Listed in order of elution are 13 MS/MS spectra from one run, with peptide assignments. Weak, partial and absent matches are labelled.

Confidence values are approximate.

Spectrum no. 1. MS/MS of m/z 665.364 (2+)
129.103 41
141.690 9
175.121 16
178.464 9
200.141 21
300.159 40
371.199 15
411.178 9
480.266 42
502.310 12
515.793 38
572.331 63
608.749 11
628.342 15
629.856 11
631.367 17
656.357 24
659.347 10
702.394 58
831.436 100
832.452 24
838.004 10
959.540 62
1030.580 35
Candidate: ADIAKEAEAQKR
ID confidence: confident, 99%
PTMs: none
From protein: Uncharacterized protein (C3Y92_03320, A0A4P6HIT0)
Neutral mass: 1328.713 Da
Ion assignments:
175.121	y(1)
200.141	internal AK
300.159	b(3)
371.199	b(4)
480.266	y(8)(2+)
502.310	y(4)
515.793	y(9)(2+)
572.331	y(10)(2+)
628.342	b(6)
629.856	y(11)(2+)
631.367	y(5)
656.357	precursor-H2O(2+)
702.394	y(6)
831.436	y(7)
959.540	y(8)
1030.580	y(9)

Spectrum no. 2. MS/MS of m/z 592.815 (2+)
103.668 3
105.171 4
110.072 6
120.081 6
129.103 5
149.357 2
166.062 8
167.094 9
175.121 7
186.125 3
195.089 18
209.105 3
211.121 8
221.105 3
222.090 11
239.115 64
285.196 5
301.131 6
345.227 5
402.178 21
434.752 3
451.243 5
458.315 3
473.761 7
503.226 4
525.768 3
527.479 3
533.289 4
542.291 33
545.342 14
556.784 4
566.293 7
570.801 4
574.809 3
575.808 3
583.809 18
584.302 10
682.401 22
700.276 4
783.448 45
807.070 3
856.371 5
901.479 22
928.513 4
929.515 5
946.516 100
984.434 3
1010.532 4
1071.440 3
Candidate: THYTHSLGIR
ID confidence: confident, 99%
PTMs: none
From protein: Aminotransferase (C3Y92_19395, A0A4P6HPQ9)
Neutral mass: 1183.615 Da
Ion assignments:
110.072	immonium H
175.121	y(1)
211.121	a(2)
221.105	b(2)-H2O
239.115	b(2)
301.131	internal HY
345.227	y(3)
402.178	b(3)
458.315	y(4)
473.761	y(8)(2+)
503.226	b(4)
533.289	y(9)-H2O(2+)
542.291	y(9)(2+)
545.342	y(5)
583.809	precursor-H2O(2+)
584.302	precursor-NH3(2+)
682.401	y(6)
783.448	y(7)
928.513	y(8)-H2O
946.516	y(8)

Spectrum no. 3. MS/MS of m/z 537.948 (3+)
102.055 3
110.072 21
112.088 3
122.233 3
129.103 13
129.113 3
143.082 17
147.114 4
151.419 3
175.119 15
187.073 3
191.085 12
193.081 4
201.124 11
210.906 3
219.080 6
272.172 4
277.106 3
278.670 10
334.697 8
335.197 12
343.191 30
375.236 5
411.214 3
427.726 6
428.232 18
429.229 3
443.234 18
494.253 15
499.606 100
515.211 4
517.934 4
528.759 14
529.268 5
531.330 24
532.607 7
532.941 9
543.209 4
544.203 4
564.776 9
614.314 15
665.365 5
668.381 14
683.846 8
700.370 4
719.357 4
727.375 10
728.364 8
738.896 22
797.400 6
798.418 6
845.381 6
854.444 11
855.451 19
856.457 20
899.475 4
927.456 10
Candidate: DLRVNEAEERQPR
ID confidence: confident, 99%
PTMs: none
From protein: RNA-binding protein (C3Y92_04640, A0A4P6HN59)
Neutral mass: 1610.822 Da
Ion assignments:
102.055	immonium E
112.088	immonium R-NH3
129.113	immonium R
175.119	y(1)
201.124	a(2)
272.172	y(2)
278.670	y(4)(2+)
343.191	y(5)(2+)
443.234	y(7)(2+)
499.606	y(12)(3+)
528.759	b(9)(2+)
564.776	y(9)(2+)
614.314	y(10)(2+)
683.846	y(11)-NH3(2+)
719.357	b(12)(2+)
727.375	b(6)
797.400	y(6)-NH3
798.418	b(7)
927.456	b(8)

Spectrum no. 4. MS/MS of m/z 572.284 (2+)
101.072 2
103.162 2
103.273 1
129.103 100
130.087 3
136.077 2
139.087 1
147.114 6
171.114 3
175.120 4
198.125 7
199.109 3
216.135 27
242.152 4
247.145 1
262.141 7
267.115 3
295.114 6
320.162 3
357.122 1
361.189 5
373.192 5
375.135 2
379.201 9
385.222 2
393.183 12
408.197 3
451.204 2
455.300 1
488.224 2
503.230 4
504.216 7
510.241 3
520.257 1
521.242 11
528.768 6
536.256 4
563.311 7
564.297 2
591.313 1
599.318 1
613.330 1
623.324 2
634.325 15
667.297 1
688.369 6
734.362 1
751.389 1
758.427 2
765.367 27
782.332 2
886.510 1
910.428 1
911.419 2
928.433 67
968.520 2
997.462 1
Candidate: SKYMIQMDK
ID confidence: confident, 99%
PTMs: none
From protein: 4Fe-4S dicluster domain-containing protein (C3Y92_16345, A0A4P6HNS0)
Neutral mass: 1142.553 Da
Ion assignments:
101.072	immonium Q
129.103	y(1)-H2O
130.087	y(1)-NH3
136.077	immonium Y
147.114	y(1)
198.125	b(2)-H2O
199.109	b(2)-NH3
216.135	b(2)
242.152	internal IQ
262.141	y(2)
267.115	internal YM-CO
295.114	internal YM
361.189	b(3)-H2O
373.192	internal MIQ
375.135	internal QMD
379.201	b(3)
393.183	y(3)
408.197	internal YMI
503.230	y(4)-H2O
504.216	y(4)-NH3
510.241	b(4)
520.257	y(8)-NH3(2+)
521.242	y(4)
528.768	y(8)(2+)
536.256	internal YMIQ
623.324	b(5)
634.325	y(5)
734.362	b(6)-NH3
751.389	b(6)
765.367	y(6)
910.428	y(7)-H2O
928.433	y(7)
997.462	b(8)

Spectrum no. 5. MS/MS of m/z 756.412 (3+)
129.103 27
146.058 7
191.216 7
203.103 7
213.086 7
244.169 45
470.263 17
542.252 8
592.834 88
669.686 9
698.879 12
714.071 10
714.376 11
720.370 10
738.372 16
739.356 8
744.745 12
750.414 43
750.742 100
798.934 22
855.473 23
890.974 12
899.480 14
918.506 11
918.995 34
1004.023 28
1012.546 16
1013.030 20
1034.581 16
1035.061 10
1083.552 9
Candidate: QATEKLSIPDPVRQPHPEPK
ID confidence: probable, 90%
PTMs: none
From protein: Uncharacterized protein (C3Y92_10175, A0A4V0YQV0)
Neutral mass: 2266.214 Da
Ion assignments:
129.103	y(1)-H2O
244.169	y(2)
470.263	y(4)
592.834	y(10)(2+)
698.879	y(12)(2+)
750.414	precursor-H2O(3+)
750.742	precursor-NH3(3+)
798.934	y(14)(2+)
855.473	y(15)(2+)
890.974	b(16)-NH3(2+)
899.480	b(16)(2+)
1004.023	b(18)-NH3(2+)
1012.546	b(18)(2+)
1034.581	y(18)(2+)
1083.552	b(10)

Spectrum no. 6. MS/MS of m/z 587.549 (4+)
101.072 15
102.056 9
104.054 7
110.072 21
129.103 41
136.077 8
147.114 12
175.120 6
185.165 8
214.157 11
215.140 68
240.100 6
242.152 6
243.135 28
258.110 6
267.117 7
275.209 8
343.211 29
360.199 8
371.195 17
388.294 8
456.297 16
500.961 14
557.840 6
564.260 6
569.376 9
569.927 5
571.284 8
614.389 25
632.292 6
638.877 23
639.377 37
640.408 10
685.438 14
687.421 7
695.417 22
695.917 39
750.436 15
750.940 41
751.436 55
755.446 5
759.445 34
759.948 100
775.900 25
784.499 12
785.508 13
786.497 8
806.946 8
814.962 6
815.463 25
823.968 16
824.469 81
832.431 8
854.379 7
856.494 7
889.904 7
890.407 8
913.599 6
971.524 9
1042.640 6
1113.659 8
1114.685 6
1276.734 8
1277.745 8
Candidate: MYHGTAHTVGAHIDTDAIIPAR
ID confidence: probable, 90%
PTMs: none
From protein: 3-isopropylmalate dehydratase small subunit (leuD, A0A4P6I2W6)
Neutral mass: 2346.167 Da
Ion assignments:
104.054	immonium M
110.072	immonium H
136.077	immonium Y
175.120	y(1)
267.117	a(2)
343.211	y(3)
456.297	y(4)
569.376	y(5)
569.927	b(16)(3+)
632.292	b(12)(2+)
755.446	y(7)
854.379	b(16)(2+)
856.494	y(8)
889.904	b(17)(2+)
890.407	b(17)(2+) iso1
971.524	y(9)
Likely interfering peptide: LEQIYAEKVAPELKK (3+), giving y(1) 147.114, b(2) 243.135, y(2) 275.209, b(3) 371.195, y(3) 388.294, y(5) 614.389, y(7) 784.499

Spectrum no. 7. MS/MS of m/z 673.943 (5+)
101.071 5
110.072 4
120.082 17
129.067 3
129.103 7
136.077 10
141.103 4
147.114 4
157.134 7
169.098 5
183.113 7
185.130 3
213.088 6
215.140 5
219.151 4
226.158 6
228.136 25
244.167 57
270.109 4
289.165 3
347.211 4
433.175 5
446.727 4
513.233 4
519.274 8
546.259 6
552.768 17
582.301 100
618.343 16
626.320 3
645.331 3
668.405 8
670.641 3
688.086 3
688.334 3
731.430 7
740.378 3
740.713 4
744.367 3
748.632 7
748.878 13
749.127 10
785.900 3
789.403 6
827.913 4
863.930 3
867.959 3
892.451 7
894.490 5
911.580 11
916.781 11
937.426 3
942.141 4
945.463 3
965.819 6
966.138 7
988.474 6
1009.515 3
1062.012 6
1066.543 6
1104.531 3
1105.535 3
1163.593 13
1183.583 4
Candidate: GAVFPASQELFSYAYGKEGEDHAPTLKLDPK
ID confidence: probable, 90%
PTMs: none
From protein: Hydrogenase (C3Y92_00580, A0A4P6HFE0)
Neutral mass: 3364.679 Da
Ion assignments:
101.071	a(2)
110.072	immonium H
120.082	immonium F
129.067	b(2)
129.103	y(1)-H2O
136.077	immonium Y
147.114	y(1)
226.158	y(2)-H2O
228.136	b(3)
244.167	y(2)
513.233	internal PASQE
626.320	internal PASQEL
668.405	internal PTLKLD
740.378	y(20)(3+)
740.713	y(20)(3+) iso1
789.403	y(21)(3+)
867.959	y(16)(2+)
1066.543	y(19)(2+)
Likely interfering peptide: ALPGDYIVMVGGR (2+), giving b(2) 185.130, y(3) 289.165, y(5) 519.274, y(6) 618.343, y(7) 731.430, y(8) 894.490, y(9) 1009.515, y(11) 1163.593

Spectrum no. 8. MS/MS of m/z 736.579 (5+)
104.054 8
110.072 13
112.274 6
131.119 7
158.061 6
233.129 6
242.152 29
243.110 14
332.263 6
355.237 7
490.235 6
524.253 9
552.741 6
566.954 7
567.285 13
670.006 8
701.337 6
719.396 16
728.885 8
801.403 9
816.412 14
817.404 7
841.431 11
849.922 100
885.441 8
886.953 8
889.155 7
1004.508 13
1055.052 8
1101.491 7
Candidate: LQLITPTAHFVSEMVNQAPPSNQPYVGDAAFAHK
ID confidence: possible, 60%
Neutral mass: 3677.859 Da
Ion assignments:
104.054	immonium M
110.072	immonium H
242.152	b(2)
243.110	internal NQ
355.237	b(3)
524.253	internal PPSNQ
566.954	y(16)(3+)
567.285	y(16)(3+) iso1
719.396	b(13)(2+)
801.403	y(15)(2+)
816.412	y(8)
849.922	y(16)(2+)
885.441	y(17)(2+)

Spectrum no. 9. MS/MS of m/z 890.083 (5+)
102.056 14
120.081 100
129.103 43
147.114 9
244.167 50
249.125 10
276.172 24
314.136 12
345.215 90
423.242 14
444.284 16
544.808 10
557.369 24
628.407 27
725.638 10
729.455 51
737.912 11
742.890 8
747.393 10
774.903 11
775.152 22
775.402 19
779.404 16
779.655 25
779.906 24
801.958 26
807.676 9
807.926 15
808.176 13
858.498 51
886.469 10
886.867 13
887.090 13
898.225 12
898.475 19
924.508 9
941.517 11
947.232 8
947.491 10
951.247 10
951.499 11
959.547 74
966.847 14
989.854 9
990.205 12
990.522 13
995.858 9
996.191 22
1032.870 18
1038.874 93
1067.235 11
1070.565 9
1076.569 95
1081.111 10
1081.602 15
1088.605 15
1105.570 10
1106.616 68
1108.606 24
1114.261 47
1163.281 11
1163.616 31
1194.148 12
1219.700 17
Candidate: FKFPIRTTPEGSIKPFEGKPEPGDLESELLFTETALVTPK
ID confidence: confident, 99%
PTMs: none
From protein: Adenylyl-sulfate reductase subunit beta (aprB, A0A4P6HNY9)
Neutral mass: 4445.379 Da
Ion assignments:
102.056	immonium E
120.081	immonium F
129.103	y(1)-H2O
147.114	y(1)
244.167	y(2)
249.125	internal FT
276.172	b(2)
345.215	y(3)
423.242	b(3)
444.284	y(4)
544.808	y(10)-H2O(2+)
557.369	y(5)
628.407	y(6)
729.455	y(7)
737.912	b(13)(2+)
801.958	b(14)(2+)
858.498	y(8)
959.547	y(9)
966.847	b(26)(3+)
995.858	b(27)(3+)
996.191	b(27)(3+) iso1
1038.874	b(28)(3+)
1076.569	b(29)(3+)
1088.605	y(10)-H2O
1106.616	y(10)
1114.261	b(30)(3+)
1163.281	b(31)(3+)
1163.616	b(31)(3+) iso1
1194.148	b(21)(2+)
1219.700	y(11)

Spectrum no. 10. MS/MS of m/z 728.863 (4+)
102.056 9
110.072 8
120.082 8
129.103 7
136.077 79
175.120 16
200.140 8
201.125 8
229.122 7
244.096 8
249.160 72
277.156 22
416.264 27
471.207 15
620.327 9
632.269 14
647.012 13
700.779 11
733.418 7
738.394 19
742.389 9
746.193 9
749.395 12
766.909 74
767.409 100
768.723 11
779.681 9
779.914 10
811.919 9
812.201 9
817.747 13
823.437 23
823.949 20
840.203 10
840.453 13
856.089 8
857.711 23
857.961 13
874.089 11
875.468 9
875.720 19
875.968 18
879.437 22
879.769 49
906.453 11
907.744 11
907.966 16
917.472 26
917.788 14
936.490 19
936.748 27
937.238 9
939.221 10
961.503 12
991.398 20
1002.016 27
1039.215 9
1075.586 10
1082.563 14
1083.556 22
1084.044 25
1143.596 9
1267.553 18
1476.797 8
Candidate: YLADFHYGNADIGGGIDRFWLDGALR
ID confidence: probable, 90%
PTMs: none
From protein: Beta-lactamase (C3Y92_18075, A0A4P6HP49)
Neutral mass: 2911.423 Da
Ion assignments:
110.072	immonium H
120.082	immonium F
136.077	immonium Y
175.120	y(1)
244.096	internal DGA
249.160	a(2)
277.156	b(2)
416.264	y(4)
738.394	y(13)(2+)
766.909	y(14)(2+)
767.409	y(14)(2+) iso1
823.437	y(15)(2+)
879.437	y(24)(3+)
879.769	y(24)(3+) iso1
907.966	y(17)-NH3(2+)
1002.016	y(19)(2+)
1083.556	y(20)(2+)
1267.553	b(11)

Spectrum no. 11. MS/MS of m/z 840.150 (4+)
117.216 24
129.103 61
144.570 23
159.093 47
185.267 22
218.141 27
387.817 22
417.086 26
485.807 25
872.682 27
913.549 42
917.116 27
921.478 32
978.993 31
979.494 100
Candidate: KMHQLADEDWM[Oxidation]DEAEDFSHLAGQLLNAVK
ID confidence: unlikely, 35%
Alternative assignments: KM[Oxidation]HQLADEDWMDEAEDFSHLAGQLLNAVK (unlikely, 25%)
The fragments leave the site open.
Neutral mass: 3356.571 Da
Ion assignments (best match):
129.103	y(1)-H2O
159.093	immonium W
913.549	y(9)
921.478	y(17)(2+)
978.993	y(18)(2+)

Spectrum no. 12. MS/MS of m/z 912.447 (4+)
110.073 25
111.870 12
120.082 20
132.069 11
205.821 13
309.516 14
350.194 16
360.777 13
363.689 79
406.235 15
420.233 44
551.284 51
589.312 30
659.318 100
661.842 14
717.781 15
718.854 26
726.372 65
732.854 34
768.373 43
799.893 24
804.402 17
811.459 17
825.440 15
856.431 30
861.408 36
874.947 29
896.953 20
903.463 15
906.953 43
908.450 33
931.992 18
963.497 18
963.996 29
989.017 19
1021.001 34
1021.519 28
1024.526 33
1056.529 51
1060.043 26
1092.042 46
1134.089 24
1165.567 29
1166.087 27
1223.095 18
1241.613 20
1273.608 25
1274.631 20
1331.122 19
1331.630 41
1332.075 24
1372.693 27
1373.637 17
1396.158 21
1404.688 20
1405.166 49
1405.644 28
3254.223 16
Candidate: RLGFDHIFDTDFAADLTIM[Oxidation]EEGSEFLDRLTR
ID confidence: confident, 99%
PTMs: oxidation on M19
From protein: NADH:ubiquinone oxidoreductase (C3Y92_00840, A0A4V0YQC9)
Neutral mass: 3645.759 Da
Ion assignments:
110.073	immonium H
120.082	immonium F
363.689	b(6)(2+)
420.233	b(7)(2+)
551.284	b(9)(2+)
589.312	b(5)
659.318	b(11)(2+)
661.842	y(11)(2+)
726.372	b(6)
732.854	b(12)(2+)
768.373	b(13)(2+)
799.893	y(13)(2+)
856.431	y(14)(2+)
861.408	b(15)(2+)
874.947	y(15)-CH4SO(2+)
906.953	y(15)(2+)
963.497	y(16)(2+)
963.996	y(16)(2+) iso1
1021.001	y(17)(2+)
1024.526	y(18)-CH4SO(2+)
1056.529	y(18)(2+)
1060.043	y(19)-CH4SO(2+)
1092.042	y(19)(2+)
1165.567	y(20)(2+)
1223.095	y(21)(2+)
1241.613	y(22)-CH4SO(2+)
1273.608	y(22)(2+)
1331.122	y(23)(2+)
1331.630	y(23)(2+) iso1
1396.158	y(24)-NH3(2+)
1404.688	y(24)(2+)

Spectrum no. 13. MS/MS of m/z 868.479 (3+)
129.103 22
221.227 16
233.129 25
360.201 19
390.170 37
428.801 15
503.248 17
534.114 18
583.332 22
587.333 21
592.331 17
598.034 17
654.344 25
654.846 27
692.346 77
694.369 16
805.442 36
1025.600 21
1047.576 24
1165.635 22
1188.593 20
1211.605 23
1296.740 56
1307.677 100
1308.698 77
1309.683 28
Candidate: AM[Oxidation]IRVPLLDGTLPYEILGQFGAGR
ID confidence: probable, 90%
PTMs: oxidation on M2
From protein: Small ribosomal subunit protein uS5 (rpsE, A0A4P6HNS7)
Neutral mass: 2602.415 Da
Ion assignments:
360.201	y(4)
390.170	internal PYE
583.332	b(11)-H2O(2+)
587.333	b(5)
592.331	b(11)(2+)
654.344	y(12)(2+)
654.846	y(12)(2+) iso1
692.346	y(7)
805.442	y(8)
1025.600	b(9)
1047.576	y(10)
1165.635	b(11)-H2O
1296.740	b(12)
1307.677	y(12)

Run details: For digestion, trypsin was used. How were the spectra acquired? On Orbitrap Exploris 480, using HCD.